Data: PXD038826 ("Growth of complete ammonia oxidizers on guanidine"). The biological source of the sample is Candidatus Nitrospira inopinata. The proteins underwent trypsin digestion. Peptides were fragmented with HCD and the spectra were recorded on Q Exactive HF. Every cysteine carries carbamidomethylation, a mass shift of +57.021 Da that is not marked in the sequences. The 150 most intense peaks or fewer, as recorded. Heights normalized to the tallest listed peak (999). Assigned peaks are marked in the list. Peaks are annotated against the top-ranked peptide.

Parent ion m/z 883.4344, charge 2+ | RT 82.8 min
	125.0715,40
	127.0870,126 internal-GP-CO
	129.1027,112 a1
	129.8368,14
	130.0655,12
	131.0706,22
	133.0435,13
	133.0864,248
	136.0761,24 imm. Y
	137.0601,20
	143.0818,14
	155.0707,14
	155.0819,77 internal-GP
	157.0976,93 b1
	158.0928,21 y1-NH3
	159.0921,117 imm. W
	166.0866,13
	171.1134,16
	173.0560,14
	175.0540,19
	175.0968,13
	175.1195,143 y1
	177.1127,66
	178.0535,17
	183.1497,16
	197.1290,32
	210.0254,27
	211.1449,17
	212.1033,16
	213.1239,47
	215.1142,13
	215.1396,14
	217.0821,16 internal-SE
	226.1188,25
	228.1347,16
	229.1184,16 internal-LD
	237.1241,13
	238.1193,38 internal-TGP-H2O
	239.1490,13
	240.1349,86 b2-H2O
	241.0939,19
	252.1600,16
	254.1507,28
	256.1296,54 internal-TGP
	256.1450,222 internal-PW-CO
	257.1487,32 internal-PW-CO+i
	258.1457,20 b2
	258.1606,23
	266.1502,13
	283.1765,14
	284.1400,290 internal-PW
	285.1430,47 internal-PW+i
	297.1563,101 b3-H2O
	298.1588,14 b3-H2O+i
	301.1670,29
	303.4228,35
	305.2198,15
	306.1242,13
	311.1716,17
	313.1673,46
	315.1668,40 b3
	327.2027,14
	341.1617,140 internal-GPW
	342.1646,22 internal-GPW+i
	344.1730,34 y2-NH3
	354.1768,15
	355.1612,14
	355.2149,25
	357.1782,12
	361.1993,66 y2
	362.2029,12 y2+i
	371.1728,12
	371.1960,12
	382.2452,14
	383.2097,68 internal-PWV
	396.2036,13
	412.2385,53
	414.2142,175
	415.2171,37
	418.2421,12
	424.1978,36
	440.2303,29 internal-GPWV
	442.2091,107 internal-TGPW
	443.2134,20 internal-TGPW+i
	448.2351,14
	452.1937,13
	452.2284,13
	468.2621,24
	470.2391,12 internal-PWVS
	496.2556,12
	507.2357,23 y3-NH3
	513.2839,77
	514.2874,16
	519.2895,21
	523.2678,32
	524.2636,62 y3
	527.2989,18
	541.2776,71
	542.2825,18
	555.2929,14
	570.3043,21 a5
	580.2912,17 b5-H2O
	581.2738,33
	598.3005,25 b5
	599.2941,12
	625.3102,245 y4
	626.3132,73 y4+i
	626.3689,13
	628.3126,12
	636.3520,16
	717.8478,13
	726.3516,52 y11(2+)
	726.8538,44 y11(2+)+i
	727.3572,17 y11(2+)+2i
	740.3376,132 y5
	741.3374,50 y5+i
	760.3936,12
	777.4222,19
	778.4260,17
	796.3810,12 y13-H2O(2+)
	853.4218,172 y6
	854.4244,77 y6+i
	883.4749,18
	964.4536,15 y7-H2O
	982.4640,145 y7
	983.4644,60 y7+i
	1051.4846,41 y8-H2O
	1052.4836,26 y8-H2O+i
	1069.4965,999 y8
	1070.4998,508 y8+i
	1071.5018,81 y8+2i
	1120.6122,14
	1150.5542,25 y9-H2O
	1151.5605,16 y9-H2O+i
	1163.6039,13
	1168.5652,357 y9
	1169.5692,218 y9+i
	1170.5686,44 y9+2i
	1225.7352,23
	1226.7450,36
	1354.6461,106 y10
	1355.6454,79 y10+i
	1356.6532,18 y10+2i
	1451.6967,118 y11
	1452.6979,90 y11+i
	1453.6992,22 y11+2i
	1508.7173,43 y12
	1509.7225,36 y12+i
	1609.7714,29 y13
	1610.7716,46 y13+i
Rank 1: [Carbamyl]-LTGPWVSELDTYWR (0.85)
Mods: carbamylation on the N-terminus; Mass error: +4.0 ppm; Share of listed intensity explained: 75%; Source protein: STAS domain-containing protein (NITINOP_0168, A0A0S4KPN6); Position in protein: 23-36; Species: Candidatus Nitrospira; Neutral mass: 1764.854 Da; Stretches of unproven order: none